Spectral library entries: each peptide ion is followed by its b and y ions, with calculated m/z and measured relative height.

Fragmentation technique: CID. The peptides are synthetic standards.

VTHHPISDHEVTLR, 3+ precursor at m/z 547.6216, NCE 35
175.119 <4.7> y1
195.129 <0.9> y3 2+
201.123 <3.4> b2
238.124 <0.4> b4 2+
288.203 <2.3> y2
309.184 <0.2> y5 2+
338.182 <16.6> b3
343.193 <1.6> b6 2+
377.714 <34.8> y6 2+
389.251 <10.2> y3
435.227 <19.9> y7 2+
444.222 <8.0> b8 2+
475.241 <41.6> b4
478.743 <10.6> y8 2+
488.319 <31.3> y4
512.752 <15.0> b9 2+
535.285 <11.6> y9 2+
572.294 <1.2> b5
577.273 <23.3> b10 2+
583.812 <87.7> y10 2+
617.362 <28.8> y5
626.807 <8.0> b11 2+
652.341 <100.0> y11 2+
677.331 <4.4> b12 2+
685.378 <4.2> b6
720.871 <42.6> y12 2+
733.873 <2.1> b13 2+
754.421 <11.1> y6
771.395 <5.9> y13 2+
772.410 <3.6> b7
869.448 <4.4> y7
887.437 <11.8> b8
956.480 <10.7> y8
1024.496 <0.4> b9
1069.564 <5.5> y9
1166.616 <8.4> y10

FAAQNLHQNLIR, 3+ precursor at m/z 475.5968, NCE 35
175.119 <0.6> y1
201.147 <0.3> y3 2+
219.113 <14.6> b2
258.169 <0.4> y4 2+
288.203 <0.6> y2
290.150 <1.8> b3
390.727 <3.0> y6 2+
391.701 <0.6> b7 2+
401.287 <1.1> y3
418.208 <0.8> b4
447.269 <2.5> y7 2+
455.730 <1.0> b8 2+
504.291 <5.3> y8 2+
512.752 <0.5> b9 2+
515.330 <1.1> y4
532.251 <0.5> b5
568.320 <6.9> y9 2+
569.294 <1.2> b10 2+
603.839 <100.0> y10 2+
625.836 <0.1> b11 2+
639.357 <21.2> y11 2+
643.389 <1.2> y5
645.336 <0.5> b6
780.448 <0.8> y6
782.394 <0.2> b7
1007.574 <0.1> y8
1137.580 <0.1> b10

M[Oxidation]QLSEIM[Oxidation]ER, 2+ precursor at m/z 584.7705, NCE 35
175.119 <1.5> y1
276.101 <25.1> b2
304.162 <4.4> y2
347.165 <0.1> y5 2+
389.185 <49.0> b3
447.223 <1.1> y7 2+
451.197 <16.2> y3
476.217 <7.6> b4
511.253 <1.1> y8 2+
564.281 <22.1> y4
605.260 <4.3> b5
693.324 <19.9> y5
718.344 <4.6> b6
780.356 <100.0> y6
865.379 <2.5> b7
893.440 <58.3> y7
994.422 <2.3> b8
1021.498 <2.0> y8

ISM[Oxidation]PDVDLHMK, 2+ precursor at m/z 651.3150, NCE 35
201.123 <1.4> b2
278.153 <2.9> y2
322.165 <1.3> y5 2+
348.159 <7.1> b3
415.212 <4.3> y3
429.213 <2.7> y7 2+
445.212 <2.7> b4
477.739 <5.8> y8 2+
512.742 <9.7> b9 2+
528.296 <22.0> y4
551.257 <96.3> y9 2+
560.238 <8.4> b5
578.262 <5.3> b10 2+
594.773 <34.0> y10 2+
659.307 <8.3> b6
742.392 <8.3> y6
774.334 <6.5> b7
857.419 <4.1> y7
887.418 <3.6> b8
954.471 <100.0> y8
1024.477 <7.8> b9
1101.507 <6.8> y9
1155.517 <11.6> b10
1188.539 <2.2> y10

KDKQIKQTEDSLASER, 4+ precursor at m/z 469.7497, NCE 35
167.432 <0.2> b4 3+
175.119 <7.2> y1
196.100 <2.1> y3 2+
205.127 <0.3> b5 3+
231.619 <19.4> y4 2+
244.129 <1.1> b2
288.161 <12.6> y5 2+
290.512 <0.7> b7 3+
304.162 <7.6> y2
307.187 <2.7> b5 2+
324.194 <0.6> b8 3+
331.677 <5.4> y6 2+
367.208 <7.3> b9 3+
371.235 <3.4> b6 2+
372.224 <2.0> b3
389.190 <4.7> y7 2+
391.194 <68.4> y3
405.551 <17.5> b10 3+
421.877 <6.5> y11 3+
434.561 <18.7> b11 3+
435.264 <19.7> b7 2+
453.712 <23.4> y8 2+
459.572 <1.0> y12 3+
462.231 <95.5> y4
485.788 <4.6> b8 2+
495.935 <73.4> b13 3+
500.283 <2.1> b4
502.258 <2.3> y13 3+
504.236 <0.9> y9 2+
524.946 <9.5> b14 3+
550.309 <33.7> b9 2+
567.960 <15.0> b15 3+
568.265 <8.4> y10 2+
575.315 <13.0> y5
583.299 <11.7> y15 3+
607.822 <31.4> b10 2+
613.367 <2.0> b5
651.338 <100.0> b11 2+
662.347 <3.7> y6
707.880 <51.4> b12 2+
741.462 <1.5> b6
743.399 <6.3> b13 2+
777.374 <2.0> y7
851.436 <0.3> b15 2+
869.520 <0.3> b7

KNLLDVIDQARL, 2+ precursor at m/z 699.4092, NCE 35
243.145 <5.7> b2
288.203 <2.4> y2
342.208 <9.1> b6 2+
356.229 <5.9> b3
358.208 <1.9> y6 2+
359.240 <4.1> y3
456.263 <5.4> b8 2+
465.256 <1.9> y8 2+
469.313 <6.4> b4
487.299 <17.7> y4
520.293 <2.9> b9 2+
578.340 <12.9> y10 2+
584.340 <16.5> b5
602.326 <12.0> y5
633.862 <100.0> b11 2+
635.362 <17.8> y11 2+
683.409 <11.8> b6
715.410 <9.1> y6
796.493 <6.1> b7
814.478 <17.3> y7
911.520 <12.2> b8
929.505 <15.1> y8
1039.578 <3.9> b9
1042.589 <11.3> y9
1110.615 <2.1> b10
1155.673 <24.0> y10
1266.716 <2.1> b11
1269.716 <12.1> y11

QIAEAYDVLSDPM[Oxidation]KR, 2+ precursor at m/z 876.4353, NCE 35
303.214 <1.2> y2
313.187 <1.7> b3
442.230 <3.5> b4
450.249 <2.4> y3
481.260 <4.3> y8 2+
513.267 <3.8> b5
547.302 <100.0> y4
620.306 <4.2> y10 2+
655.824 <10.5> y11 2+
662.329 <13.7> y5
676.330 <5.4> b6
720.345 <15.5> y12 2+
749.361 <31.2> y6
755.864 <21.0> y13 2+
789.379 <1.7> b14 2+
791.357 <24.1> b7
812.406 <9.0> y14 2+
862.445 <30.3> y7
890.425 <9.0> b8
961.514 <31.5> y8
1003.509 <11.6> b9
1076.541 <18.1> y9
1090.542 <2.6> b10
1205.568 <26.7> b11
1239.604 <13.5> y10
1302.621 <0.4> b12
1310.641 <12.6> y11
1439.683 <2.5> y12
1449.657 <0.4> b13
1510.721 <4.2> y13
1577.752 <2.7> b14
1623.805 <0.2> y14

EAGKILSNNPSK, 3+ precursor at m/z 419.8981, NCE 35
147.113 <2.8> y1
166.102 <2.4> y3 2+
193.605 <0.3> b4 2+
201.087 <1.5> b2
223.124 <2.7> y4 2+
234.145 <1.7> y2
280.145 <8.7> y5 2+
306.689 <0.4> b6 2+
323.661 <38.3> y6 2+
331.198 <24.1> y3
350.205 <1.7> b7 2+
380.203 <13.6> y7 2+
386.203 <1.7> b4
407.227 <0.6> b8 2+
436.745 <40.7> y8 2+
445.241 <16.8> y4
499.287 <0.7> b5
500.793 <2.0> y9 2+
529.304 <31.6> y10 2+
556.291 <1.4> b11 2+
559.283 <22.7> y5
612.372 <1.8> b6
646.315 <100.0> y6
699.404 <0.4> b7
759.400 <1.2> y7